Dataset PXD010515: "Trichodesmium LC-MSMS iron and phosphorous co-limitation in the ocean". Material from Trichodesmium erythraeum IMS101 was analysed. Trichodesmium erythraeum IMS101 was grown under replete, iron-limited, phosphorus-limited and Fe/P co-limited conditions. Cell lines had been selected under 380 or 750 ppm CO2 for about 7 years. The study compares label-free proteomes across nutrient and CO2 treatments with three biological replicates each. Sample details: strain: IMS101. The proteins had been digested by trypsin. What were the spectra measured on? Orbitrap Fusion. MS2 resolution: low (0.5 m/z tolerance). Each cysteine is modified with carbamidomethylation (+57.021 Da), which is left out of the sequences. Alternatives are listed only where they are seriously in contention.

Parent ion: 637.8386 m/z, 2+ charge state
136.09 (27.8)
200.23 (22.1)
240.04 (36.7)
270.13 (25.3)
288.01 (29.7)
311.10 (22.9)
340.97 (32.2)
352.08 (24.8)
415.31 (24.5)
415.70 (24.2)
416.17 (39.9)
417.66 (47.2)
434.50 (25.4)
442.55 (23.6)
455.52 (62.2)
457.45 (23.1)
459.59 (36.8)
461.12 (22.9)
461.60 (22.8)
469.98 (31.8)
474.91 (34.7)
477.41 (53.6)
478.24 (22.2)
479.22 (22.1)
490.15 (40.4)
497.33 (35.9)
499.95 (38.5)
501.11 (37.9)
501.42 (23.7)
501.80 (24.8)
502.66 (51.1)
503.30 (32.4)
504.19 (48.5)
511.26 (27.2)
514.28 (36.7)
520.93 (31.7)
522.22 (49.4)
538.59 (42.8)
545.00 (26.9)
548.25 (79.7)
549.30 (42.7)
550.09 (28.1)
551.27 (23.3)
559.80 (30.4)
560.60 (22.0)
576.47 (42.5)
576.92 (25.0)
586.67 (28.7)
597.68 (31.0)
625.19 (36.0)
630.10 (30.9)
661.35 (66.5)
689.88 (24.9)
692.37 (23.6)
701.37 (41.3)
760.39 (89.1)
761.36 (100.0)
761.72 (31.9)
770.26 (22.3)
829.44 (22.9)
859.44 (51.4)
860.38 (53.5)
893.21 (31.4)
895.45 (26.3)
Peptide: TGEQVVLATSGGR (firm, 99%)
Mods: none | Formula: C52H91N17O20 | Mass error: +0.0 ppm | Matched intensity: 17% | Protein match: DNA topoisomerase (ATP-hydrolyzing) (Tery_1901, Q114B8) | Organism: Trichodesmium erythraeum | Measured neutral mass: 1273.663 Da
Interpreted peaks:
m/z 270.13: b3-18
m/z 288.01: b3
m/z 416.17: b4
m/z 548.25: y6
m/z 661.35: y7
m/z 760.39: y8
m/z 859.44: y9